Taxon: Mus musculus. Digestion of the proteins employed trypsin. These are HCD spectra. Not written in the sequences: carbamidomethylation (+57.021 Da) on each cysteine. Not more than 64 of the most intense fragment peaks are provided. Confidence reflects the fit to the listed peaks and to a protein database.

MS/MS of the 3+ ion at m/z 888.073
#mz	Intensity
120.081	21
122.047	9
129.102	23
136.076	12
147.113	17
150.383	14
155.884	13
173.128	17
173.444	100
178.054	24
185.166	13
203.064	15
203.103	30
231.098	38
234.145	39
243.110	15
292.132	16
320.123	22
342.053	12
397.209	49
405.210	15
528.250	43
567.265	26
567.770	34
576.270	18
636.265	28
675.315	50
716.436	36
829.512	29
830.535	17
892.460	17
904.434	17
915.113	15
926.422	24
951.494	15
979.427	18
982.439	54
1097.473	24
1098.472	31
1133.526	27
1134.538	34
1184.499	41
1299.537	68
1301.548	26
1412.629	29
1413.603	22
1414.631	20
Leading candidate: TEQNYKNTATVLDSDGSYFMYSK
Posterior probability: 99%
Chemical formula: C116H172N28O42S
Theoretical neutral mass: 2661.1905 Da
Intensity explained: 59%
Bond coverage: 13 of 22
Residues whose order the peaks leave open: T1-E2, Q3-Y5, K6-T10, G16-Y18
Identified fragments: 120.08 immonium F, 129.10 y1-H2O, 136.08 immonium Y, 147.11 y1, 203.10 a2, 231.10 b2, 234.15 y2, 243.11 QN internal, 397.21 y3, 528.25 y4, 567.27 b10-H2O²⁺, 567.77 b10-H2O²⁺+i, 576.27 b10²⁺, 636.27 b5, 675.32 y5, 982.44 y8, 1097.47 y9, 1098.47 y9+i, 1133.53 b10-H2O, 1134.54 b10-H2O+i, 1184.50 y10, 1299.54 y11, 1412.63 y12